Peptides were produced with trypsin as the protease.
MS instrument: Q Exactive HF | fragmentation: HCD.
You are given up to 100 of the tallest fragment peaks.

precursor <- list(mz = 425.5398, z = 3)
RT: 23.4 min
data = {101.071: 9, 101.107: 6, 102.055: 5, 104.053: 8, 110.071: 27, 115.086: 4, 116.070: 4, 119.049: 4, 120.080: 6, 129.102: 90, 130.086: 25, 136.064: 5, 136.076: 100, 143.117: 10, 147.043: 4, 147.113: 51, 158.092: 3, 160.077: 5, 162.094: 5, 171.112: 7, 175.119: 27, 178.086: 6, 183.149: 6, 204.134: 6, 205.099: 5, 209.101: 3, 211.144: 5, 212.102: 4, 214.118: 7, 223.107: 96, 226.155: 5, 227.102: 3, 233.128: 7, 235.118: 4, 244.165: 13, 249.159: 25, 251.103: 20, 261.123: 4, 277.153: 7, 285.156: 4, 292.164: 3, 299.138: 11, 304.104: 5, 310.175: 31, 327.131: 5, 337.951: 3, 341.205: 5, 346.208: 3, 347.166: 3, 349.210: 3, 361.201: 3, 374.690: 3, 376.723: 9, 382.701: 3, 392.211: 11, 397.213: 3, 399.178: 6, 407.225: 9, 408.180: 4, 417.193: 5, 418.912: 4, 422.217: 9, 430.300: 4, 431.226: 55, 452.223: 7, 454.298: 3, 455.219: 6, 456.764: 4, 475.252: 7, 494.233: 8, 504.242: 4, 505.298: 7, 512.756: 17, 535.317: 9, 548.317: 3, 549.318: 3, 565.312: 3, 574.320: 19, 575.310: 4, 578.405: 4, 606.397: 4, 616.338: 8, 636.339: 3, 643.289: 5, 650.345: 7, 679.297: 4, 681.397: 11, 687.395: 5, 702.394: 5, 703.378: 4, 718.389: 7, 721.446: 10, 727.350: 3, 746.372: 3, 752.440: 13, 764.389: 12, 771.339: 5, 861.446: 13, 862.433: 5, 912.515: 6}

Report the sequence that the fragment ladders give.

Precursor neutral mass is 1273.598 Da (m/z 425.5398, charge state 3+).

y series, C-terminal end first, starting from the mass of water plus a proton (19.018):
y1 147.113: +128.095 = K
y2 310.175: +163.062 = Y
y3 407.225: +97.050 = P
y4 535.317: +128.092 = K
y5 650.345: +115.028 = D
y6 764.389: +114.044 = N
y7 861.446: +97.057 = P
Spacing between the final y ion and MH+: 413.16 = unidentified residues

Reading, N- to C-terminus: [413.16]PNDKPYK (unresolved stretches are given as masses).

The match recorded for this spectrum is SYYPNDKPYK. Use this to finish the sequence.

SYY weighs 413.159, for the gap of 413.16.
The whole peptide comes to 1273.598 Da, against 1273.598 measured.

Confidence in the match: 99%
Labelled peaks: [(136.076, "immonium Y"), (223.107, "a2"), (129.102, "y1-H2O"), (431.226, "y7^2"), (147.113, "y1"), (310.175, "y2"), (130.086, "y1-NH3"), (251.103, "b2"), (512.756, "y8^2"), (861.446, "y7"), (764.389, "y6"), (299.138, "internal-YY-CO"), (407.225, "y3"), (535.317, "y4"), (422.217, "y7-H2O^2"), (650.345, "y5"), (233.128, "internal-YP-CO"), (101.107, "immonium K"), (327.131, "internal-YY"), (226.155, "internal-KP"), (212.102, "internal-PN"), (261.123, "internal-YP"), (504.242, "y8-NH3^2"), (382.701, "y6^2"), (292.164, "y2-H2O"), (746.372, "y6-H2O")]